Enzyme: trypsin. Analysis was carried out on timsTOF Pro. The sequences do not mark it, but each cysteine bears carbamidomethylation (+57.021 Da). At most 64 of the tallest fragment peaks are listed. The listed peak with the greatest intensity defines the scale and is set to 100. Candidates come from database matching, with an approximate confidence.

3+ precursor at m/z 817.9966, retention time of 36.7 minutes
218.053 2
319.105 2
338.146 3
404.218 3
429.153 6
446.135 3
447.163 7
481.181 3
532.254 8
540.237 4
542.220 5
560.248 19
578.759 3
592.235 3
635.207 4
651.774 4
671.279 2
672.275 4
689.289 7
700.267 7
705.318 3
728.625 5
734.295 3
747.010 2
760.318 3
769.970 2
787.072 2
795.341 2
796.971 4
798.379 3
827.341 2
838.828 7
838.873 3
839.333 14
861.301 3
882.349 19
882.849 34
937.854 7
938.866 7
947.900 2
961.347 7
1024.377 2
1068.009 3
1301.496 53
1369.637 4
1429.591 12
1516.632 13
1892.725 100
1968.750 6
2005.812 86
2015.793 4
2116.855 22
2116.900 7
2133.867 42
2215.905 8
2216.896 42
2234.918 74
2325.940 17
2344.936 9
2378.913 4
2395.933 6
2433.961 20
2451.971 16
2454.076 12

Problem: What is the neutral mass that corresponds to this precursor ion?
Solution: M = (m/z − 1.00728) × 3 = 2450.968 Da.

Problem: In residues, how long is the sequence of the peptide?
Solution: The peptide has 20 residues.

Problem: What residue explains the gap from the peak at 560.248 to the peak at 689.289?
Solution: The peaks are 129.041 apart, matching glutamate (E) with residue mass 129.043.

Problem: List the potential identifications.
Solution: GCTQLESCSKPGWTCCYSDR [secure, 99%]

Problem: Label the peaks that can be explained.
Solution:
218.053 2 ?
319.105 2 b3
338.146 3 ?
404.218 3 ?
429.153 6 b4-H2O
446.135 3 ?
447.163 7 b4
481.181 3 y7(2+)
532.254 8 a5
540.237 4 y4
542.220 5 ?
560.248 19 b5
578.759 3 ?
592.235 3 ?
635.207 4 ?
651.774 4 ?
671.279 2 b6-H2O
672.275 4 ?
689.289 7 b6
700.267 7 y5
705.318 3 ?
728.625 5 ?
734.295 3 ?
747.010 2 ?
760.318 3 ?
769.970 2 ?
787.072 2 ?
795.341 2 ?
796.971 4 ?
798.379 3 ?
827.341 2 ?
838.828 7 y13(2+)
838.873 3 ?
839.333 14 ?
861.301 3 ?
882.349 19 y14(2+)
882.849 34 y14(2+) M+1
937.854 7 y15-H2O(2+)
938.866 7 ?
947.900 2 ?
961.347 7 y7
1024.377 2 ?
1068.009 3 ?
1301.496 53 y10
1369.637 4 ?
1429.591 12 y11
1516.632 13 y12
1892.725 100 y15
1968.750 6 ?
2005.812 86 y16
2015.793 4 ?
2116.855 22 y17-NH3
2116.900 7 ?
2133.867 42 y17
2215.905 8 ?
2216.896 42 y18-H2O
2234.918 74 y18
2325.940 17 ?
2344.936 9 ?
2378.913 4 ?
2395.933 6 ?
2433.961 20 ?
2451.971 16 parent
2454.076 12 ?

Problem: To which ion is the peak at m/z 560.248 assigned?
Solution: m/z 560.248 is labelled b5, which refers to the first 5 residues (GCTQL), charge 1+.

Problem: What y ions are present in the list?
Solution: y4, y5, y7, y10, y11, y12, y13, y14, y15, y16, y17 and y18.

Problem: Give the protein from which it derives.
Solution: Uncharacterized protein (wu:fj16a03, A0A8C9XCQ5, Sander lucioperca), residues 55 to 74.